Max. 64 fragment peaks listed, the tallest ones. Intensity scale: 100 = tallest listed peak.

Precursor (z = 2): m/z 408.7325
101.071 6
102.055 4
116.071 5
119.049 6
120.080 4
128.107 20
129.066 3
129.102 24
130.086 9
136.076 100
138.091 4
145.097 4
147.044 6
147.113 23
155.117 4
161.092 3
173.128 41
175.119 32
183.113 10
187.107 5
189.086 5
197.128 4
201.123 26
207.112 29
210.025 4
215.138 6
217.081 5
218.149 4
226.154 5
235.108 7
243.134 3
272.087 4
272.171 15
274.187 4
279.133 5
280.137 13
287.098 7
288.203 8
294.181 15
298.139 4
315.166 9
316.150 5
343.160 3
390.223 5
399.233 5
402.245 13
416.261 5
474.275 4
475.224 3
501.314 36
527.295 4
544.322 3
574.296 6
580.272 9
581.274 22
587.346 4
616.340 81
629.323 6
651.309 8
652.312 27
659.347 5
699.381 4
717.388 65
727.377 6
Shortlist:
#1 VTDVQVR	99%
Chemical formula: C34H61N11O12 | Calculated monoisotopic mass: 815.4501 Da | Error: +0.4 ppm | Explained intensity: 40% | From protein: Uncharacterized protein (AXG93_115s1880, A0A176W5Z5) | Protein positions: 198-204 | Measured neutral mass: 815.450 Da | Residues the ladder does not order: none
Explained peaks: 101.071 -> immonium Q, 173.128 -> a2, 175.119 -> y1, 183.113 -> b2-H2O, 201.123 -> b2, 274.187 -> y2, 298.139 -> b3-H2O, 316.150 -> b3, 343.160 -> internal DVQ, 402.245 -> y3, 501.314 -> y4, 616.340 -> y5, 699.381 -> y6-H2O, 717.388 -> y6

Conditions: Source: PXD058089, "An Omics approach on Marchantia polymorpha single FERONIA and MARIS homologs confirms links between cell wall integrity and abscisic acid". Material from Marchantia polymorpha was analysed. Peptides were generated by digestion with trypsin. Instrument and fragmentation method: Q Exactive Plus, HCD.